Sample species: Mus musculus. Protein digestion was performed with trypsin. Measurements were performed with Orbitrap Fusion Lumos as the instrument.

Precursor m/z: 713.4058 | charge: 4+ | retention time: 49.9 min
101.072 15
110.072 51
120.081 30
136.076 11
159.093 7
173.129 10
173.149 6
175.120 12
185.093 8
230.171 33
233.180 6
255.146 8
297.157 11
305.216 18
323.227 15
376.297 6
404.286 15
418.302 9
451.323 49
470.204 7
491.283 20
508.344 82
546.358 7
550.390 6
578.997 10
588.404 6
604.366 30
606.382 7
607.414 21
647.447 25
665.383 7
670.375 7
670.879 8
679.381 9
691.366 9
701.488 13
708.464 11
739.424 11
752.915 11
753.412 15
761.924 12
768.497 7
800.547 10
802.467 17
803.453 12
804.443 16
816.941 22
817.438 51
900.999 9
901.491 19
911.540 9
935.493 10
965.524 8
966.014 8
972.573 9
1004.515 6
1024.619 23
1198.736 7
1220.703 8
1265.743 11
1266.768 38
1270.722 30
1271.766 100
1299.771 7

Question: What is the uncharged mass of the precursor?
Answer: Evaluating 4 × (m/z − 1.00728) gives 2849.594 Da.

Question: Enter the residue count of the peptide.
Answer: Peptide length = 21 residues.

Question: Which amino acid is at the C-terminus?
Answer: Lysine, symbol K.

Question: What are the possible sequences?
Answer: [+304.2071]-ADLPTLGFTHFQPAQLTTVGK[+304.2071]
Confidence: 0.99

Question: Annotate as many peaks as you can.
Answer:
* 101.072 = immonium Q
* 110.072 = immonium H
* 120.081 = immonium F
* 297.157 = int QPA
* 305.216 = intact tag
* 451.323 = y1
* 491.283 = b2
* 508.344 = y2
* 604.366 = b3
* 607.414 = y3
* 665.383 = y10-17^2+
* 670.375 = b10-18^2+
* 670.879 = b10-18^2+ 13C
* 679.381 = b10^2+
* 708.464 = y4
* 752.915 = b11^2+
* 753.412 = b11^2+ 13C
* 802.467 = b5
* 816.941 = b12^2+
* 900.999 = b14^2+
* 972.573 = b7
* 1220.703 = b9

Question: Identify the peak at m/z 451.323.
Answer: The m/z 451.323 peak is y1, meaning the last residue (K), charge 1+.

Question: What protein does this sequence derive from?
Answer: Adenylosuccinate lyase (Adsl, P54822), residues 150 to 170.

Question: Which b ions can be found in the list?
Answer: b2, b3, b5, b7, b9, b10, b11, b12 and b14.

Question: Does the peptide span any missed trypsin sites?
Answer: The peptide contains none.